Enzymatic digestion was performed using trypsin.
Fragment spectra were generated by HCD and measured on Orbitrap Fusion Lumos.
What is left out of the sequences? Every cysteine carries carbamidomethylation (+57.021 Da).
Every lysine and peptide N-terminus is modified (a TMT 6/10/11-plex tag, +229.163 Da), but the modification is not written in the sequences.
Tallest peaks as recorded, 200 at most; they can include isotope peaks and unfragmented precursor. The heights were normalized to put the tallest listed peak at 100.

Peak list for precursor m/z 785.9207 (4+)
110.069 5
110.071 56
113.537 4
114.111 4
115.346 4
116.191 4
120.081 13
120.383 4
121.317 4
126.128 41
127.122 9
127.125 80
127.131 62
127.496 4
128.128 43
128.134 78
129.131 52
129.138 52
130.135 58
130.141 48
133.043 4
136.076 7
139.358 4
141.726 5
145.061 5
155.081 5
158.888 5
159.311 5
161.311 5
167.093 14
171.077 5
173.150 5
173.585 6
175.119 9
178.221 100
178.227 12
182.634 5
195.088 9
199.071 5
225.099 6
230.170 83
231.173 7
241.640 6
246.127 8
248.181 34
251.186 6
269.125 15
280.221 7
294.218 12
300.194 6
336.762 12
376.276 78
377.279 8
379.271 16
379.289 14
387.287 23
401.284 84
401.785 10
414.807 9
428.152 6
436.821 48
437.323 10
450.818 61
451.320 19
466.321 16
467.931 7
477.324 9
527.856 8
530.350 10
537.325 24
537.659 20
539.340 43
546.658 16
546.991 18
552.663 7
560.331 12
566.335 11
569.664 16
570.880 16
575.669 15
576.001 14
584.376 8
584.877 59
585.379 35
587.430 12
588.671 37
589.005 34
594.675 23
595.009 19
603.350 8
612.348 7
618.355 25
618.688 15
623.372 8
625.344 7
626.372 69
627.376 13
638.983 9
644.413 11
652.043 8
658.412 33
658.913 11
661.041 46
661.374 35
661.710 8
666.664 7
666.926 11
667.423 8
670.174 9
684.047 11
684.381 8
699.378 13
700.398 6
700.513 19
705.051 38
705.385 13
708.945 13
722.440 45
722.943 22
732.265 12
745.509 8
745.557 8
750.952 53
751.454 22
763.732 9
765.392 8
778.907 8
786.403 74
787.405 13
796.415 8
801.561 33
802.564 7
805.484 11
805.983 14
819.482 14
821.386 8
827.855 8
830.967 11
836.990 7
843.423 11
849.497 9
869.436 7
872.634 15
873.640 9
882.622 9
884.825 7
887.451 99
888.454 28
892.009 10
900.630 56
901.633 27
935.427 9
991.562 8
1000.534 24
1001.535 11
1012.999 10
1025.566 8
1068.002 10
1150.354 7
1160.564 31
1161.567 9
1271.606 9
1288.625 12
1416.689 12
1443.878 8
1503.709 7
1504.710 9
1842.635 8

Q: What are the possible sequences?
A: KITVPGNFQGHSGAQCITCSYK
How sure: secure

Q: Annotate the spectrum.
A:
m/z 887.451: y5
m/z 401.284: b3^2
m/z 230.170: tag ion
m/z 127.125: reporter
m/z 376.276: y1
m/z 128.134: reporter
m/z 626.372: y3
m/z 127.131: reporter
m/z 450.818: b4^2
m/z 584.877: b7^2
m/z 130.135: reporter
m/z 110.071: immonium H
m/z 900.630: b4
m/z 750.952: b10^2
m/z 129.131: reporter
m/z 129.138: reporter
m/z 130.141: reporter
m/z 661.041: b15^3
m/z 722.440: b9^2
m/z 128.128: reporter
m/z 539.340: y2
m/z 126.128: reporter
m/z 585.379: b7^2 M+1
m/z 661.374: b15^3 M+1
m/z 801.561: b3
m/z 658.412: b8^2
m/z 1160.564: y7
m/z 888.454: y5 M+1
m/z 901.633: b4 M+1
m/z 618.355: b14^3
m/z 1000.534: y6
m/z 594.675: b13^3
m/z 722.943: b9^2 M+1
m/z 751.454: b10^2 M+1
m/z 595.009: b13^3 M+1
m/z 700.513: b2
m/z 451.320: b4^2 M+1
m/z 546.991: b11^3 M+1
m/z 546.658: b11^3
m/z 618.688: b14^3 M+1
m/z 872.634: a4
m/z 269.125: int. PGN
m/z 575.669: b12^3
m/z 576.001: b12^3 M+1
m/z 819.482: b11^2
m/z 167.093: int. GH-28
m/z 627.376: y3 M+1
m/z 120.081: immonium F
m/z 1288.625: y8
m/z 587.430: b1
m/z 1416.689: y10
m/z 294.218: b1^2
m/z 1001.535: y6 M+1
m/z 658.913: b8^2 M+1
m/z 401.785: b3^2 M+1
m/z 882.622: b4-18
m/z 195.088: int. GH
m/z 1504.710: y11 M+1
m/z 873.640: a4 M+1
m/z 1161.567: y7 M+1
m/z 127.122: reporter
m/z 1271.606: y8-17
m/z 377.279: y1 M+1
m/z 661.710: b15^3 M+2
m/z 527.856: b6^2
m/z 1443.878: b9
m/z 802.564: b3 M+1
m/z 869.436: y5-18
m/z 1503.709: y11
m/z 231.173: tag ion M+1
m/z 136.076: immonium Y
m/z 225.099: int. HS
m/z 145.061: int. SG
m/z 155.081: int. PG
m/z 133.043: immonium C(cam)

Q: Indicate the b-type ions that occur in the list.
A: b1, b2, b3, b4, b6, b7, b8, b9, b10, b11, b12, b13, b14 and b15.

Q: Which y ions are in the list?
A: y1, y2, y3, y5, y6, y7, y8, y10 and y11.

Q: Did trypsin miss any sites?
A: It contains 1, located after K1.

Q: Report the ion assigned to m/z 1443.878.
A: The peak at m/z 1443.878 belongs to b9, i.e. the first 9 residues (KITVPGNFQ), charge 1+.